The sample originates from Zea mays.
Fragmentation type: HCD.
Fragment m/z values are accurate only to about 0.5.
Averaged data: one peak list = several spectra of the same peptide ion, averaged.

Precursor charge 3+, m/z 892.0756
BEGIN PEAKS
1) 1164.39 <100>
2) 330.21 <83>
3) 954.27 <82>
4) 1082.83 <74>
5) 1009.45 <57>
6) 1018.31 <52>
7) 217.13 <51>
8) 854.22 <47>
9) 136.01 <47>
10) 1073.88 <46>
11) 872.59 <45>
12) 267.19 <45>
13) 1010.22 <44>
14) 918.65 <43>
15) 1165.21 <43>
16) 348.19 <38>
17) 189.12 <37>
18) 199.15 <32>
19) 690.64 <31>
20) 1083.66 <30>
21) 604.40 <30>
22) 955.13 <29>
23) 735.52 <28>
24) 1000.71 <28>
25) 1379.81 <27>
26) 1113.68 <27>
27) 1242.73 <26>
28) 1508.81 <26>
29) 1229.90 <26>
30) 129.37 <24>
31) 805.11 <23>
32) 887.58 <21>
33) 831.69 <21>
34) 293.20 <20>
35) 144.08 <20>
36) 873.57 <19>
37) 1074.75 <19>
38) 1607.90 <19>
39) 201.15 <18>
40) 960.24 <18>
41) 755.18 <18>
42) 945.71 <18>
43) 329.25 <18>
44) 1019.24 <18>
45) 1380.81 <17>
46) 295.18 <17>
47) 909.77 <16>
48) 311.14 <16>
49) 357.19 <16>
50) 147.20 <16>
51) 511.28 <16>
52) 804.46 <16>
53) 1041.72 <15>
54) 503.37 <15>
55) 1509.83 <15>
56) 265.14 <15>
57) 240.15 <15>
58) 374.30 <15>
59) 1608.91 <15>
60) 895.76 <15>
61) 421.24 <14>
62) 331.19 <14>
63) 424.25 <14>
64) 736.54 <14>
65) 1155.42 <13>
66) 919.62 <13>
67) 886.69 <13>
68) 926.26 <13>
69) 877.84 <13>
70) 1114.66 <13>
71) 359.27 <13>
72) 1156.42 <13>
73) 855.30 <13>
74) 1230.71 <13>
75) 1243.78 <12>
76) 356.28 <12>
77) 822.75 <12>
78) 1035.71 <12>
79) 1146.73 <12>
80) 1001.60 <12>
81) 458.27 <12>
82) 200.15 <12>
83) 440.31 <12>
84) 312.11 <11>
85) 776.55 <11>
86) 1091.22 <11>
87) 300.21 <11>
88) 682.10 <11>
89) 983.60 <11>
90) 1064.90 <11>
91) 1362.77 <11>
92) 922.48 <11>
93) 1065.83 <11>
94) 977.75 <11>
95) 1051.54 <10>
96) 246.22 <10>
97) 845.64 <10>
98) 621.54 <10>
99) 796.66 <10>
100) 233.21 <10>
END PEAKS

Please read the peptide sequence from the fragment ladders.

The precursor at m/z 892.0756 with charge 3+ has a neutral mass of 2673.205 Da.

Reading from the C-terminal end, the y series starts at water plus a proton (19.018):
y1 147.20: +128.18 = K/Q
y2 246.22: +99.02 = V
y3 374.30: +128.08 = K/Q
y4 503.37: +129.07 = E
y5 604.40: +101.03 = T
y6 735.52: +131.12 = M
y7 872.59: +137.07 = H
y8 1000.71: +128.12 = K/Q
y9 1113.68: +112.97 = L/I
y10 1242.73: +129.05 = E
y11 1379.81: +137.08 = H
y12 1508.81: +129.00 = E
y13 1607.90: +99.09 = V
Interval from the last y ion to the full peptide (MH+): 1066.31 = a gap that this step does not resolve

In the b series, reading runs from the N-terminus and begins at a proton (1.007):
b2 217.13: +216.12 = perhaps C + L/I, or D + T, or E + S (order unknown)
b3 348.19: +131.06 = M
b4 511.28: +163.09 = Y

Given the precursor mass, the b ion at 511.28 and the y ion at 1607.90 break bonds that are 556.04 apart: a gap that this step does not resolve

Sequence with mass gaps: [216.12]MY[556.04]VEHEL(K/Q)HMTE(K/Q)V(K/Q). I and L are not distinguished.

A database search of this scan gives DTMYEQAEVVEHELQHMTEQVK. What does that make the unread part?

DT weighs 216.075, for the gap of 216.12.
EQAEV weighs 556.249, for the gap of 556.04.
The peptide's calculated mass is 2673.205 Da.

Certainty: confident, 99%
Peak identities: 147.20 (y(1)); 246.22 (y(2)); 374.30 (y(3)); 503.37 (y(4)); 604.40 (y(5)); 735.52 (y(6)); 872.59 (y(7)); 1000.71 (y(8)); 1113.68 (y(9)); 1242.73 (y(10)); 1379.81 (y(11)); 690.64 (y(11)^2+); 1508.81 (y(12)); 755.18 (y(12)^2+); 1607.90 (y(13)); 804.46 (y(13)^2+); 854.22 (y(14)^2+); 918.65 (y(15)^2+); 954.27 (y(16)^2+); 1018.31 (y(17)^2+); 1082.83 (y(18)^2+); 1164.39 (y(19)^2+); 1229.90 (y(20)^2+); 217.13 (b(2)); 348.19 (b(3)); 511.28 (b(4)); 983.60 (y(8)-NH3); 1362.77 (y(11)-NH3); 199.15 (b(2)-H2O); 330.21 (b(3)-H2O); 189.12 (a(2)); 136.01 (imm(Y)); 736.54 (y(6) isotope); 873.57 (y(7) isotope); 1001.60 (y(8) isotope); 1114.66 (y(9) isotope); 1243.78 (y(10) isotope); 1380.81 (y(11) isotope); 1509.83 (y(12) isotope); 1608.91 (y(13) isotope)